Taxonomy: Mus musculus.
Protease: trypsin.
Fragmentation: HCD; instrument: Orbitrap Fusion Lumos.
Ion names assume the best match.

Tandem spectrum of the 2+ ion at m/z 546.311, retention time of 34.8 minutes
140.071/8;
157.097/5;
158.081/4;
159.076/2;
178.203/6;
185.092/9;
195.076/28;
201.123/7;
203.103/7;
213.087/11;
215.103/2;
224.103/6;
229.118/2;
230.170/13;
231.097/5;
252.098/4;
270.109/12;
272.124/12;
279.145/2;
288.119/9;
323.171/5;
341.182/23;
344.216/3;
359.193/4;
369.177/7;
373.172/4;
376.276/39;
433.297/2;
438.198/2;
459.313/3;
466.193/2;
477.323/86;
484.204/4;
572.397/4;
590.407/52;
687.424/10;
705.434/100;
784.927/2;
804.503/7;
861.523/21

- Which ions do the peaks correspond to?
  376.28 y1 | 477.32 y2 | 590.41 y3 | 705.43 y4 | 804.50 y5 | 861.52 y6 | 231.10 b2 | 288.12 b3 | 459.31 y2-18 | 572.40 y3-18 | 687.42 y4-18 | 344.22 y4-18^2 | 213.09 b2-18 | 270.11 b3-18 | 369.18 b4-18 | 484.20 b5-18 | 203.10 a2 | 157.10 int GV | 159.08 int TG | 201.12 int DL-28 | 215.10 int VD | 229.12 int DL | 272.12 int GVD | 373.17 int TGVD | 230.17 intact tag

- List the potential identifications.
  {"ETGVDLTK(tmt)": "confident, 99%"}

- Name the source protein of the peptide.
  Stress-70 protein, mitochondrial (Hspa9, P38647), residues 293 to 300.

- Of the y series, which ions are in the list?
  y1, y2, y3, y4, y5 and y6.

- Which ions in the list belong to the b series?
  b2 and b3.

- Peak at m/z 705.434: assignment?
  The annotation at m/z 705.434 is y4, which stands for the last 4 residues (DLTK), charge 1+.